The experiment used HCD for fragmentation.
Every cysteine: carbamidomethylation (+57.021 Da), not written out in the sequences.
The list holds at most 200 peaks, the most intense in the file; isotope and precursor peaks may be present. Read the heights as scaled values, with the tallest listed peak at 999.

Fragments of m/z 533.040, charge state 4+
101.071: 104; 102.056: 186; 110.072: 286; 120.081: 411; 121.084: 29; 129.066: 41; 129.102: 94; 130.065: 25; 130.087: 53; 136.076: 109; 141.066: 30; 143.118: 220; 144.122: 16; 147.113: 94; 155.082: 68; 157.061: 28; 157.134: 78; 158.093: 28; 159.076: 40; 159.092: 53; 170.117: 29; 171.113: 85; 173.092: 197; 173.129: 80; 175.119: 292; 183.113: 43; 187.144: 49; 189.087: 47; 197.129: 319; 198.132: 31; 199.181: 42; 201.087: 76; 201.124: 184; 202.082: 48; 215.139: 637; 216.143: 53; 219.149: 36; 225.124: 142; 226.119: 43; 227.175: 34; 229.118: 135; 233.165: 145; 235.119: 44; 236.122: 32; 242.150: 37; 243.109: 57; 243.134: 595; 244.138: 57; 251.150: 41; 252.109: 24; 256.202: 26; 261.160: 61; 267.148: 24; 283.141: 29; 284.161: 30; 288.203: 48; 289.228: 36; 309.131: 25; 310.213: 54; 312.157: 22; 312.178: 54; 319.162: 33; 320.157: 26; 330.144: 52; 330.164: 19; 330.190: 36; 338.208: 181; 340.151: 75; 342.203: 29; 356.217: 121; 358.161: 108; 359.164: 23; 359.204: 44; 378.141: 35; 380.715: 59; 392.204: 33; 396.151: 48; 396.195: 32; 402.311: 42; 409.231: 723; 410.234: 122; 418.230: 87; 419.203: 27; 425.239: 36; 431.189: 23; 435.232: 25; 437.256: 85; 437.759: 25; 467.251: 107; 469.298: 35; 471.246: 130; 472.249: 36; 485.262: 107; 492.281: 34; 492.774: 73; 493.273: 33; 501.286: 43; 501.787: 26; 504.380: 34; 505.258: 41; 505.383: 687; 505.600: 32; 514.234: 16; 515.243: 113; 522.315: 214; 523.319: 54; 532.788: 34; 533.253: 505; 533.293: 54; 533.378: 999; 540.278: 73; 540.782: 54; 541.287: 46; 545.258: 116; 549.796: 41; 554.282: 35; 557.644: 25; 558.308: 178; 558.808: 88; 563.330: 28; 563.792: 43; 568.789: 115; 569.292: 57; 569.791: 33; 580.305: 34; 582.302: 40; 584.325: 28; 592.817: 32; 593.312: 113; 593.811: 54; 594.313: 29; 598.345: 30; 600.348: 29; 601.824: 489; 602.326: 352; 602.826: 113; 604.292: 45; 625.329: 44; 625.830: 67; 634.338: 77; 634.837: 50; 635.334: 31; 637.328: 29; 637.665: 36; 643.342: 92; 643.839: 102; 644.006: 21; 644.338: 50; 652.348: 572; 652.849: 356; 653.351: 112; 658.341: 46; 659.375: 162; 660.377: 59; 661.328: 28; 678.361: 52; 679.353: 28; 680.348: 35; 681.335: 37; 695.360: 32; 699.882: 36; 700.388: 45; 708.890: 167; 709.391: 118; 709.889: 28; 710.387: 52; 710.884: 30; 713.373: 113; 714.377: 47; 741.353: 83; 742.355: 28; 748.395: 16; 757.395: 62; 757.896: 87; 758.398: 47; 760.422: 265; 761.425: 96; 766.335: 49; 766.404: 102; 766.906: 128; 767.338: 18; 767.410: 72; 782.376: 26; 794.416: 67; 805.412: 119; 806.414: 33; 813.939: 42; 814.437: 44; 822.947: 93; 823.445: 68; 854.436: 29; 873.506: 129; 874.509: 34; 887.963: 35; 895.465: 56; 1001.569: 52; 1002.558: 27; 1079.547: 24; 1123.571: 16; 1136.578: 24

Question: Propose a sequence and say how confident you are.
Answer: ELLELDLTSNQLTHLPHR
How sure: 0.99

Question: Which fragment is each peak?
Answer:
y1 175.119
y2 312.178
y3 409.231
y4 522.315
y5 659.375
y5^2 330.190
y6 760.422
y6^2 380.715
y7 873.506
y7^2 437.256
y8 1001.569
y8^2 501.286
y9^2 558.308
y10^2 601.824
y11^2 652.348
y11^3 435.232
y12^2 708.890
y13^2 766.404
y14^2 822.947
b2 243.134
b3 356.217
b4 485.262
b5 598.345
b6 713.373
y1-NH3 158.093
y3-NH3 392.204
y8-H2O^2 492.281
y8-NH3^2 492.774
y9-NH3^2 549.796
y10-H2O^2 592.817
y10-NH3^2 593.312
y11-H2O^2 643.342
y11-NH3^2 643.839
y12-H2O^2 699.882
y13-H2O^2 757.395
y13-NH3^2 757.896
y14-H2O^2 813.939
b2-H2O 225.124
b3-H2O 338.208
b4-H2O 467.251
b6-H2O 695.360
a1 102.056
a2 215.139
p^3 710.387
int. TS 189.087
int. LL-CO 199.181
int. LD-CO 201.124
int. SN 202.082
int. LL 227.175
int. LD 229.118
int. PH 235.119
int. QL 242.150
int. NQ 243.109
int. HL 251.150
int. DLT-H2O 312.157
int. SNQ 330.144
int. DLT 330.164
int. ELD-H2O 340.151
int. LDL 342.203
int. ELD 358.161
int. TSNQ 431.189
int. LELD 471.246
immonium Q 101.071
immonium H 110.072
a2+i 216.143
b2+i 244.138
int. ELD+i 359.164
y3+i 410.234
y7^2+i 437.759
int. LELD+i 472.249
y8-NH3^2+i 493.273
y8^2+i 501.787
y4+i 523.319
y9^2+i 558.808
y10-NH3^2+i 593.811
y10-NH3^2+2i 594.313
y10^2+i 602.326
y10^2+2i 602.826
y11-NH3^2+i 644.338
y11^2+i 652.849
y11^2+2i 653.351
y5+i 660.377
y12-H2O^2+i 700.388
y12^2+i 709.391
y12^2+2i 709.889
b6+i 714.377
y13-NH3^2+i 758.398
y6+i 761.425
y13^2+i 766.906
y13^2+2i 767.410
y14-H2O^2+i 814.437
y14^2+i 823.445
y7+i 874.509

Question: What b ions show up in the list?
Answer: b2, b3, b4, b5 and b6.